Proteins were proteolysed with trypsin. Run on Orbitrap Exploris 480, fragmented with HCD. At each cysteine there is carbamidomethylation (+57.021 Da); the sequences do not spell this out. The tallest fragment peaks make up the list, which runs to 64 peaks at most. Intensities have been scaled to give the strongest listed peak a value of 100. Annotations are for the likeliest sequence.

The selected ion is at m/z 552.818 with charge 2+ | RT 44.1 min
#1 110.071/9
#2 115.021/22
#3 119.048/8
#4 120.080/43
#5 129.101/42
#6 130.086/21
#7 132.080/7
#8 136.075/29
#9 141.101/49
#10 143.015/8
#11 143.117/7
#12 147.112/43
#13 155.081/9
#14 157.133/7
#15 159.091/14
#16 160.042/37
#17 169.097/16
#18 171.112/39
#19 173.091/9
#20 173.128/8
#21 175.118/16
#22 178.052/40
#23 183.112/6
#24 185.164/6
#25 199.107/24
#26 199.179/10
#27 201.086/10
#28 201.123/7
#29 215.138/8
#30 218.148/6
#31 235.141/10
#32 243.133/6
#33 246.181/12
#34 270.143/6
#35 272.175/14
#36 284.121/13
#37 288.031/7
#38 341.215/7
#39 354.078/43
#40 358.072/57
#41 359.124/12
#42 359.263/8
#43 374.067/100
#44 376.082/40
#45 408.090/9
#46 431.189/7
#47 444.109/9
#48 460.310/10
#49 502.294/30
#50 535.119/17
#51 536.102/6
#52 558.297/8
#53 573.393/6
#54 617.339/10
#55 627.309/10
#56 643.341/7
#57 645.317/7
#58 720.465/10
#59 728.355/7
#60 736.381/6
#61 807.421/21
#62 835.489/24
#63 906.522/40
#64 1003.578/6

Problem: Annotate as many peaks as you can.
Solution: y_1 147.112, y_2 246.181, y_3 359.263, y_4 460.310, y_5 573.393, y_6 720.465, y_7 835.489, y_8 906.522, y_9 1003.578, y_9²⁺ 502.294, b_2 199.107, b_3 270.143, b_6 645.317, y_1-H2O 129.101, y_1-NH3 130.086, b_6-H2O 627.309, b_7-H2O 728.355, a_2 171.112, internal PAD 284.121, internal PADF 431.189, imm F 120.080

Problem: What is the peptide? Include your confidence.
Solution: TPADFLTLVK
ID confidence: very strong, 99%
Other possibilities: none

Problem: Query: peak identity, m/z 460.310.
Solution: That's y_4 at m/z 460.310, in other words the last 4 residues (TLVK), charge 1+.